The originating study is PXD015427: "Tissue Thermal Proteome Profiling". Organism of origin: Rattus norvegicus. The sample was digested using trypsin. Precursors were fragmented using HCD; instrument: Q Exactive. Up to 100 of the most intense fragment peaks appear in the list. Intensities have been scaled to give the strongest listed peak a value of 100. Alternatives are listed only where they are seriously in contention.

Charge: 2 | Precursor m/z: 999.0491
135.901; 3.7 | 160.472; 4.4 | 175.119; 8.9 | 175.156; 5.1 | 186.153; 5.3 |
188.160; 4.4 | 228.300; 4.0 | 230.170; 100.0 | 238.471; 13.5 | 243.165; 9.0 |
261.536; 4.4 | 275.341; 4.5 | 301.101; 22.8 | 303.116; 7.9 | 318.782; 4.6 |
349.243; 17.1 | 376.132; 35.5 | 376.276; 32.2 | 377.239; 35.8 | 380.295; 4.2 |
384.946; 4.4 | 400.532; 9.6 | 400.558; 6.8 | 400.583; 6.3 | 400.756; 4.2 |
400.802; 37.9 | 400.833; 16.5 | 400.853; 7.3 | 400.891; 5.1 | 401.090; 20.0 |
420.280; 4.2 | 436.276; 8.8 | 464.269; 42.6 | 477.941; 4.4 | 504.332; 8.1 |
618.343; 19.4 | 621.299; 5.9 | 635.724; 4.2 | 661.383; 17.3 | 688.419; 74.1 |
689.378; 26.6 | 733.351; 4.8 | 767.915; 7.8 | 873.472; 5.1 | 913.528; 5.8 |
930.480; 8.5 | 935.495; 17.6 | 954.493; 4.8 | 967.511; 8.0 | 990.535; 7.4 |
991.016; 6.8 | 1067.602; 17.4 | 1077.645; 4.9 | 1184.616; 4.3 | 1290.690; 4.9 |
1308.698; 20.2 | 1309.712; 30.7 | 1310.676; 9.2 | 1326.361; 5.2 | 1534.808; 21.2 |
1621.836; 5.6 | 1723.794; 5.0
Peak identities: 376.276 [y1+], 504.332 [y2+], 688.419 [y4+], 913.528 [y6+], 1067.602 [y8+], 1308.698 [y11+], 377.239 [b1+], 464.269 [b2+], 618.343 [b4+], 689.378 [b5+], 873.472 [b7+], 930.480 [b8+], 1621.836 [b15+], 1290.690 [y11-H2O+], 349.243 [a1+], 436.276 [a2+], 661.383 [a5+], 990.535 [prec-NH3++], 230.170 [whole tag], 1309.712 [y11+ 13C]
Peptide call: (tmt)-FSPGAPSGPGPQPSQK(tmt), near certain
Mods: a TMT 6/10/11-plex tag on the N-terminus and a TMT 6/10/11-plex tag on K16 | Monoisotopic mass: 1996.0784 Da | Precursor mass error: +2.6 ppm | Backbone bonds with an ion: 10 of 15 | Organism: Rattus norvegicus | Measured neutral mass: 1996.084 Da